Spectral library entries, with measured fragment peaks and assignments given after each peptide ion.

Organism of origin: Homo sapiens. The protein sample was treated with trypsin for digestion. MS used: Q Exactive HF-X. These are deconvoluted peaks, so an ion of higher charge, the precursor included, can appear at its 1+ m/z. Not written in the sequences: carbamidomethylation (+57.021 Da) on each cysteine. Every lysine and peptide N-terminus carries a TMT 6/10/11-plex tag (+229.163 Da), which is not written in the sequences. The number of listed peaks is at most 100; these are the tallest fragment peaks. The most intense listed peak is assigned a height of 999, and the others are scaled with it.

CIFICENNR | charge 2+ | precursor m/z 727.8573
1454.7094=967 parent
1437.6844=60
1390.8218=72
1363.7010=48
1297.5803=976
1280.5583=130
1235.7054=16
1225.5458=95
1206.5736=50
1166.5573=22 b7
1065.5165=136 y8
1052.5131=45 b6
1024.5171=22 a6
952.4316=165 y7
935.4049=14 y7-NH3
923.4687=74 b5
895.4728=32 a5
832.4595=36
805.3636=63 y6
763.4380=217 b4
735.4423=30 a4
709.4215=18
699.4355=125
692.2785=68 y5
683.4044=34
675.2521=33 y5-NH3
664.3876=96
658.2241=26
656.4374=31
650.3540=377 b3
641.1994=13
628.4431=14
622.3586=53 a3
570.3455=18
557.3710=26
556.3664=13
532.2482=40 y4
529.3185=14
518.1669=13 int CENN
513.3350=13
503.2852=210 b2
493.2291=12
475.2904=88 a2
473.3286=21
421.1904=25 int FIC
412.2762=17
404.1236=26 int CEN
403.2047=134 y3
400.2766=23
390.2009=364 b1
386.1785=72 y3-NH3
376.2760=120
369.1512=36
362.2060=179 a1
358.2293=28
352.1253=16
346.1562=21
343.2549=28
329.2385=26
313.2439=49
301.2444=21
299.1922=27
290.0808=55
289.1623=48 y2
274.1217=39
272.1355=66 y2-NH3
261.1600=25
255.1090=38
248.1809=194
247.1972=14
246.1274=14
238.0826=15
233.1648=20
233.0724=18
230.1705=999 cleaved tag
229.1672=16
226.0825=16
212.1030=12
201.1237=13
188.1598=109
186.1532=14
176.1598=72
175.1564=47
175.1191=263 y1
173.1497=16
173.1284=17
171.0766=14
159.1332=14
158.1362=13
158.0925=57 y1-NH3
157.1329=13
136.0758=43
133.0431=75 Imm-C(cam)
120.0808=71 Imm-F
116.0706=19
115.0867=19
112.0869=55 Imm-R-NH3
110.0713=106
102.0549=29 Imm-E
101.0709=18
ID confidence: secure, 99%